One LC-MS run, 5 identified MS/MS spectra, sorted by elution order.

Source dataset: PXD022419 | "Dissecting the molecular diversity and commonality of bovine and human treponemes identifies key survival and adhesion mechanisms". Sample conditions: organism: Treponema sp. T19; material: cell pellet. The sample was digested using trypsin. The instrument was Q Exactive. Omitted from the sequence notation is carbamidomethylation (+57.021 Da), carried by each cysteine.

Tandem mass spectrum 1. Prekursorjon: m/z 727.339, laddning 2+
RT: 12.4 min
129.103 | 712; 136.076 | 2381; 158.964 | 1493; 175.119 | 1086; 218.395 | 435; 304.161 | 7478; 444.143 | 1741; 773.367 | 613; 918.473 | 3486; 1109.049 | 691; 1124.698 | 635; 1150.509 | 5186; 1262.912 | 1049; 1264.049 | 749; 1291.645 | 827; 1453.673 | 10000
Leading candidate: YEQDKTNRDER
Match confidence: 90%
Alternatives: none close
Labelled peaks:
129.103 | 712 "?"; 136.076 | 2381 "imm. Y"; 158.964 | 1493 "?"; 175.119 | 1086 "y1"; 218.395 | 435 "?"; 304.161 | 7478 "y2"; 444.143 | 1741 "?"; 773.367 | 613 "y6-NH3"; 918.473 | 3486 "y7"; 1109.049 | 691 "?"; 1124.698 | 635 "?"; 1150.509 | 5186 "b9"; 1262.912 | 1049 "?"; 1264.049 | 749 "?"; 1291.645 | 827 "?"; 1453.673 | 10000 "prec"

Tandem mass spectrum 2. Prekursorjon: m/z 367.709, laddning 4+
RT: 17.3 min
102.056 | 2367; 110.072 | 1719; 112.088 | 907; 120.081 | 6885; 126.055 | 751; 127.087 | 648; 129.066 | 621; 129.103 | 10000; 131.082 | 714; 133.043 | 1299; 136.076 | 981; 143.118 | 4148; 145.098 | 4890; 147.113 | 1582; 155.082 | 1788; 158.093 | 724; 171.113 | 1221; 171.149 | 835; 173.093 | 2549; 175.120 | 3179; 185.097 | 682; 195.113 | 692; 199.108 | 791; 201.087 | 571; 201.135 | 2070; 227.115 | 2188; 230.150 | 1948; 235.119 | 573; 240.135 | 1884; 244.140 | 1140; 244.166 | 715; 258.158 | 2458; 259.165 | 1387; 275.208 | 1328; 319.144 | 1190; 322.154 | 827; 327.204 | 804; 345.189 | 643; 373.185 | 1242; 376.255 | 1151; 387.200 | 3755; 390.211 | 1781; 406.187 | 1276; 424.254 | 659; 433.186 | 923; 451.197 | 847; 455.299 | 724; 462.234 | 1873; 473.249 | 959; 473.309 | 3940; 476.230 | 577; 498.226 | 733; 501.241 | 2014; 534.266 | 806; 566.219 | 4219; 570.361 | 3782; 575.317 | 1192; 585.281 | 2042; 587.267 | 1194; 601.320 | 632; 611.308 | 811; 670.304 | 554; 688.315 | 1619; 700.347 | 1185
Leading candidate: TPIITNEENIVPK
Match confidence: 90%
Alternatives: none close
Labelled peaks:
102.056 | 2367 "imm. E"; 110.072 | 1719 "?"; 112.088 | 907 "?"; 120.081 | 6885 "?"; 126.055 | 751 "?"; 127.087 | 648 "?"; 129.066 | 621 "?"; 129.103 | 10000 "y1-H2O"; 131.082 | 714 "?"; 133.043 | 1299 "?"; 136.076 | 981 "?"; 143.118 | 4148 "?"; 145.098 | 4890 "?"; 147.113 | 1582 "y1"; 155.082 | 1788 "?"; 158.093 | 724 "?"; 171.113 | 1221 "a2"; 171.149 | 835 "?"; 173.093 | 2549 "?"; 175.120 | 3179 "?"; 185.097 | 682 "?"; 195.113 | 692 "?"; 199.108 | 791 "b2"; 201.087 | 571 "?"; 201.135 | 2070 "?"; 227.115 | 2188 "?"; 230.150 | 1948 "?"; 235.119 | 573 "?"; 240.135 | 1884 "?"; 244.140 | 1140 "?"; 244.166 | 715 "y2"; 258.158 | 2458 "?"; 259.165 | 1387 "?"; 275.208 | 1328 "?"; 319.144 | 1190 "?"; 322.154 | 827 "?"; 327.204 | 804 "?"; 345.189 | 643 "?"; 373.185 | 1242 "?"; 376.255 | 1151 "?"; 387.200 | 3755 "?"; 390.211 | 1781 "?"; 406.187 | 1276 "?"; 424.254 | 659 "?"; 433.186 | 923 "?"; 451.197 | 847 "?"; 455.299 | 724 "?"; 462.234 | 1873 "?"; 473.249 | 959 "?"; 473.309 | 3940 "?"; 476.230 | 577 "?"; 498.226 | 733 "?"; 501.241 | 2014 "?"; 534.266 | 806 "?"; 566.219 | 4219 "?"; 570.361 | 3782 "y5"; 575.317 | 1192 "?"; 585.281 | 2042 "?"; 587.267 | 1194 "?"; 601.320 | 632 "?"; 611.308 | 811 "?"; 670.304 | 554 "?"; 688.315 | 1619 "?"; 700.347 | 1185 "?"

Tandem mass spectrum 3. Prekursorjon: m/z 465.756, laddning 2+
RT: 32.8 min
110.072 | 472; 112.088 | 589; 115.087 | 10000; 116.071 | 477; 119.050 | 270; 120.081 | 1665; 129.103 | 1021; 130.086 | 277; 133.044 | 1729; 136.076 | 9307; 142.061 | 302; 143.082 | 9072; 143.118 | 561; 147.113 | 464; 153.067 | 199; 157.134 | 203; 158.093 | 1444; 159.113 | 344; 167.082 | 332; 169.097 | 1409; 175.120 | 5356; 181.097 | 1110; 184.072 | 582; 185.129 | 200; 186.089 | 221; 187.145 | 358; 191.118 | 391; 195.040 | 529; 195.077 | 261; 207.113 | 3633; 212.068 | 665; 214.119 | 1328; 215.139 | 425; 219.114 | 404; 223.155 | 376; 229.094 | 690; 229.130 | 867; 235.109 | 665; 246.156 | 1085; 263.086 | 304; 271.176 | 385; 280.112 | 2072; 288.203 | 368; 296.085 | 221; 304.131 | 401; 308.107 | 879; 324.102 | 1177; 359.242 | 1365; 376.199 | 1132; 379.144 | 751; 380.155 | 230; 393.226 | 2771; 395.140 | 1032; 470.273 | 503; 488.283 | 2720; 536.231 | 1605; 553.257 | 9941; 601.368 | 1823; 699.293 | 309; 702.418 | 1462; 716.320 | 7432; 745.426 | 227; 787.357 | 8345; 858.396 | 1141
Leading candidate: NNTLEALR
Match confidence: 99%
Alternatives: none close
Labelled peaks:
110.072 | 472 "?"; 112.088 | 589 "imm. R-NH3"; 115.087 | 10000 "?"; 116.071 | 477 "?"; 119.050 | 270 "?"; 120.081 | 1665 "?"; 129.103 | 1021 "?"; 130.086 | 277 "?"; 133.044 | 1729 "?"; 136.076 | 9307 "?"; 142.061 | 302 "?"; 143.082 | 9072 "?"; 143.118 | 561 "?"; 147.113 | 464 "?"; 153.067 | 199 "?"; 157.134 | 203 "?"; 158.093 | 1444 "y1-NH3"; 159.113 | 344 "?"; 167.082 | 332 "?"; 169.097 | 1409 "?"; 175.120 | 5356 "y1"; 181.097 | 1110 "?"; 184.072 | 582 "?"; 185.129 | 200 "?"; 186.089 | 221 "?"; 187.145 | 358 "?"; 191.118 | 391 "?"; 195.040 | 529 "?"; 195.077 | 261 "?"; 207.113 | 3633 "?"; 212.068 | 665 "b2-NH3"; 214.119 | 1328 "?"; 215.139 | 425 "?"; 219.114 | 404 "?"; 223.155 | 376 "?"; 229.094 | 690 "b2"; 229.130 | 867 "?"; 235.109 | 665 "?"; 246.156 | 1085 "?"; 263.086 | 304 "?"; 271.176 | 385 "y2-NH3"; 280.112 | 2072 "?"; 288.203 | 368 "y2"; 296.085 | 221 "?"; 304.131 | 401 "?"; 308.107 | 879 "?"; 324.102 | 1177 "?"; 359.242 | 1365 "y3"; 376.199 | 1132 "?"; 379.144 | 751 "?"; 380.155 | 230 "?"; 393.226 | 2771 "?"; 395.140 | 1032 "?"; 470.273 | 503 "y4-H2O"; 488.283 | 2720 "y4"; 536.231 | 1605 "?"; 553.257 | 9941 "?"; 601.368 | 1823 "y5"; 699.293 | 309 "?"; 702.418 | 1462 "y6"; 716.320 | 7432 "?"; 745.426 | 227 "?"; 787.357 | 8345 "?"; 858.396 | 1141 "?"

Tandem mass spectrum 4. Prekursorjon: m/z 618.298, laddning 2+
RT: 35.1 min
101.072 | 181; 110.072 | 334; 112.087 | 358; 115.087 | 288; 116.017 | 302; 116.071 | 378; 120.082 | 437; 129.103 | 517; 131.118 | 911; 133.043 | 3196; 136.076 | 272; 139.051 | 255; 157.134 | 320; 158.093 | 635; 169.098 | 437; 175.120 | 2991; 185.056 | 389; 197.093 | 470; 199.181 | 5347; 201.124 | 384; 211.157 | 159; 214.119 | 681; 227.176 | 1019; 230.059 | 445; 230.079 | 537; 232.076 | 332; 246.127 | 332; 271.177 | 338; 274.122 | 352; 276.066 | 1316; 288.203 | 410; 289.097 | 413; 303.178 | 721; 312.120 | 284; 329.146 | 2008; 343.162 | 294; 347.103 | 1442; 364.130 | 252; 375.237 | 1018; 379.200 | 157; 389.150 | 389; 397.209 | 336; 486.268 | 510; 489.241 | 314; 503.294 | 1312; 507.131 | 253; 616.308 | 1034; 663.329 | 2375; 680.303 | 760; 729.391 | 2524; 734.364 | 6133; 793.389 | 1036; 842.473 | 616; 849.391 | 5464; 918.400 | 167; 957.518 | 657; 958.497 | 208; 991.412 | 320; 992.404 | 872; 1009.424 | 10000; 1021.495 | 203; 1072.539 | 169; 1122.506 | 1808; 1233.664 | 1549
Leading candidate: ILCDACQSLR
Match confidence: 99%
Alternatives: none close
Labelled peaks:
101.072 | 181 "imm. Q"; 110.072 | 334 "?"; 112.087 | 358 "imm. R-NH3"; 115.087 | 288 "?"; 116.017 | 302 "?"; 116.071 | 378 "?"; 120.082 | 437 "?"; 129.103 | 517 "?"; 131.118 | 911 "?"; 133.043 | 3196 "imm. C(cam)"; 136.076 | 272 "?"; 139.051 | 255 "?"; 157.134 | 320 "?"; 158.093 | 635 "y1-NH3"; 169.098 | 437 "?"; 175.120 | 2991 "y1"; 185.056 | 389 "?"; 197.093 | 470 "?"; 199.181 | 5347 "a2"; 201.124 | 384 "internal-SL"; 211.157 | 159 "?"; 214.119 | 681 "?"; 227.176 | 1019 "b2"; 230.059 | 445 "?"; 230.079 | 537 "?"; 232.076 | 332 "internal-AC"; 246.127 | 332 "internal-LC-CO"; 271.177 | 338 "y2-NH3"; 274.122 | 352 "internal-LC"; 276.066 | 1316 "internal-CD"; 288.203 | 410 "y2"; 289.097 | 413 "internal-CQ"; 303.178 | 721 "?"; 312.120 | 284 "?"; 329.146 | 2008 "?"; 343.162 | 294 "?"; 347.103 | 1442 "internal-CDA"; 364.130 | 252 "?"; 375.237 | 1018 "y3"; 379.200 | 157 "?"; 389.150 | 389 "internal-LCD"; 397.209 | 336 "?"; 486.268 | 510 "y4-NH3"; 489.241 | 314 "?"; 503.294 | 1312 "y4"; 507.131 | 253 "internal-CDAC"; 616.308 | 1034 "?"; 663.329 | 2375 "y5"; 680.303 | 760 "?"; 729.391 | 2524 "?"; 734.364 | 6133 "y6"; 793.389 | 1036 "?"; 842.473 | 616 "?"; 849.391 | 5464 "y7"; 918.400 | 167 "?"; 957.518 | 657 "?"; 958.497 | 208 "?"; 991.412 | 320 "y8-H2O"; 992.404 | 872 "y8-NH3"; 1009.424 | 10000 "y8"; 1021.495 | 203 "?"; 1072.539 | 169 "?"; 1122.506 | 1808 "y9"; 1233.664 | 1549 "?"

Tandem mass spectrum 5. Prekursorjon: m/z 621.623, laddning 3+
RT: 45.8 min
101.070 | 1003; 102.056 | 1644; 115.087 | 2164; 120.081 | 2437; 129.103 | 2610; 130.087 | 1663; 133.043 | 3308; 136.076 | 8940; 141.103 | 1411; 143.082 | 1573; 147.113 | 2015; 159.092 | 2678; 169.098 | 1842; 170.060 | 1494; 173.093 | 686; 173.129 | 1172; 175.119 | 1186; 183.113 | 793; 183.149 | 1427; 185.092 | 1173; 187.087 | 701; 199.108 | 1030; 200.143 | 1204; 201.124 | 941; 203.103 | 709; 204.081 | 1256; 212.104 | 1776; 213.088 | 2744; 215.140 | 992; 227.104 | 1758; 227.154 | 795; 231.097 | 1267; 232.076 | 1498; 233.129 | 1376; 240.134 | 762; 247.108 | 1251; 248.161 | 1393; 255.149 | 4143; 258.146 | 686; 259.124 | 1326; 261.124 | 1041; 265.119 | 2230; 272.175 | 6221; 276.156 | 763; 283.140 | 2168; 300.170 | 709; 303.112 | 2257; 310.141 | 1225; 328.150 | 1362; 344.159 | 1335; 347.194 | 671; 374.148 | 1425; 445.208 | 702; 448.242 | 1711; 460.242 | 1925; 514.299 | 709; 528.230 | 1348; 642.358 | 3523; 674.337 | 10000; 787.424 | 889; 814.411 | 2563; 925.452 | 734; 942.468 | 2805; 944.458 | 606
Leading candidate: AACAPDPYTELPETAEK
Match confidence: 99%
Alternatives: none close
Labelled peaks:
101.070 | 1003 "?"; 102.056 | 1644 "imm. E"; 115.087 | 2164 "a2"; 120.081 | 2437 "?"; 129.103 | 2610 "y1-H2O"; 130.087 | 1663 "y1-NH3"; 133.043 | 3308 "imm. C(cam)"; 136.076 | 8940 "imm. Y"; 141.103 | 1411 "?"; 143.082 | 1573 "b2"; 147.113 | 2015 "y1"; 159.092 | 2678 "?"; 169.098 | 1842 "?"; 170.060 | 1494 "?"; 173.093 | 686 "?"; 173.129 | 1172 "?"; 175.119 | 1186 "?"; 183.113 | 793 "?"; 183.149 | 1427 "?"; 185.092 | 1173 "?"; 187.087 | 701 "?"; 199.108 | 1030 "?"; 200.143 | 1204 "?"; 201.124 | 941 "?"; 203.103 | 709 "?"; 204.081 | 1256 "?"; 212.104 | 1776 "?"; 213.088 | 2744 "?"; 215.140 | 992 "?"; 227.104 | 1758 "?"; 227.154 | 795 "?"; 231.097 | 1267 "?"; 232.076 | 1498 "?"; 233.129 | 1376 "?"; 240.134 | 762 "?"; 247.108 | 1251 "?"; 248.161 | 1393 "?"; 255.149 | 4143 "?"; 258.146 | 686 "y2-H2O"; 259.124 | 1326 "?"; 261.124 | 1041 "?"; 265.119 | 2230 "?"; 272.175 | 6221 "?"; 276.156 | 763 "y2"; 283.140 | 2168 "?"; 300.170 | 709 "?"; 303.112 | 2257 "b3"; 310.141 | 1225 "internal-PDP"; 328.150 | 1362 "internal-PET"; 344.159 | 1335 "?"; 347.194 | 671 "y3"; 374.148 | 1425 "b4"; 445.208 | 702 "?"; 448.242 | 1711 "y4"; 460.242 | 1925 "?"; 514.299 | 709 "?"; 528.230 | 1348 "internal-PETAE"; 642.358 | 3523 "?"; 674.337 | 10000 "y6"; 787.424 | 889 "y7"; 814.411 | 2563 "?"; 925.452 | 734 "?"; 942.468 | 2805 "?"; 944.458 | 606 "?"